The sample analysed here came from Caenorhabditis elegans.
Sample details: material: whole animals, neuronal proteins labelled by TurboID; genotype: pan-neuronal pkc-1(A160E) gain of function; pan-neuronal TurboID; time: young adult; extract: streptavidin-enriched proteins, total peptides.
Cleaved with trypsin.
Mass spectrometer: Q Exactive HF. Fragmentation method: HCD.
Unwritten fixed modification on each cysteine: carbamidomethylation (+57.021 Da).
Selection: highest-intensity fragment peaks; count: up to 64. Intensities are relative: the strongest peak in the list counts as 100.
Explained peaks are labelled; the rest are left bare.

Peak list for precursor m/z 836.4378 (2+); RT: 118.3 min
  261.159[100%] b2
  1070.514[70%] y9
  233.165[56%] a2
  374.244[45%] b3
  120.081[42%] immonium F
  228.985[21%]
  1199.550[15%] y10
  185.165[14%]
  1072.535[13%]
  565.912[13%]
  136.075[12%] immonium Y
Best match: LFLVEPSGLNYEYK
Estimated confidence: fairly confident
PTMs: none
Elemental formula: C80H118N16O23
Calculated monoisotopic mass: 1670.8556 Da
Precursor error: +3.3 ppm
Organism: Caenorhabditis elegans
Neutral mass: 1670.861 Da
Order taken from the database: L1-F2, P6-K14